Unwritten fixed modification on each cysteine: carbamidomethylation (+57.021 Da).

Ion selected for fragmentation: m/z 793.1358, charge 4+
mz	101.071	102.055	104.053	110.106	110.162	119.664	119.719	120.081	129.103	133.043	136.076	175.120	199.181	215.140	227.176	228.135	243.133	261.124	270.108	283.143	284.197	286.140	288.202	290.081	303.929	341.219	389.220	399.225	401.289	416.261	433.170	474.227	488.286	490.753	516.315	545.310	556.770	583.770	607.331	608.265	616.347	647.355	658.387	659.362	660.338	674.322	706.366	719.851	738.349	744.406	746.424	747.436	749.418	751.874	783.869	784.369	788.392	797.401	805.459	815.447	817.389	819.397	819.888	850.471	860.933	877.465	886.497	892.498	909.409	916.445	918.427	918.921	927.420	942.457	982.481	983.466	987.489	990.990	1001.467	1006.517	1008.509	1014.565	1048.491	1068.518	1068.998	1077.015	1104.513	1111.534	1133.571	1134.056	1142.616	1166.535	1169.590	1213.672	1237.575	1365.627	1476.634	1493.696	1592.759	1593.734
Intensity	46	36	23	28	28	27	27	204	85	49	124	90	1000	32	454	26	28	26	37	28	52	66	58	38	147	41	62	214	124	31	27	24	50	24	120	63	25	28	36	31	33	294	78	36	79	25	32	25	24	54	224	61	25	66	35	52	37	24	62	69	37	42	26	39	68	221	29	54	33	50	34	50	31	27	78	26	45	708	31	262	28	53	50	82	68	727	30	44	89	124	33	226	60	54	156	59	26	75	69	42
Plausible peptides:
#1 GNKPDFHLAMPTEQAESFYNSFLEQLR (99%)
Modifications: none
Formula: C142H209N37O44S
Mass error: +5.2 ppm
Backbone bonds with an ion: 15 of 26
Measured neutral mass: 3168.514 Da
Residues whose order the peaks leave open: G1-A9, P11-E13, E16-S17
Peaks accounted for: 101.071 [Imm-Q], 102.055 [Imm-E], 104.053 [Imm-M], 120.081 [Imm-F], 136.076 [Imm-Y], 175.120 [y1], 283.143 [b3-NH3], 288.202 [y2], 416.261 [y3], 490.753 [b9²⁺], 545.310 [y4], 658.387 [y5], 719.851 [b13²⁺], 783.869 [b14²⁺], 784.369 [b14²⁺ isotope], 805.459 [y6], 819.397 [b15²⁺], 892.498 [y7], 918.427 [b17-H2O²⁺], 918.921 [b17-NH3²⁺], 927.420 [b17²⁺], 1006.517 [y8], 1111.534 [b10], 1169.590 [y9]
Probable co-eluting peptide: IIGDPYKVQQACEMVMDILR/3 at m/z 793.74, with 227.176 [b2], 284.197 [b3], 399.225 [b4], 401.289 [y3], 516.315 [y4], 647.355 [y5], 746.424 [y6], 877.465 [y7], 886.497 [b8], 1014.565 [b9], 1142.616 [b10], 1166.535 [y9], 1237.575 [y10], 1365.627 [y11], 1493.696 [y12], 1592.759 [y13]

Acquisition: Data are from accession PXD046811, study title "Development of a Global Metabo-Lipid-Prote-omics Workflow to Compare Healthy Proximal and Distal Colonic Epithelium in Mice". Species: Mus musculus. Sample conditions: genotype: wild type; health: healthy. The protease used was trypsin. MS2 spectra: HCD, acquired on Q Exactive HF-X.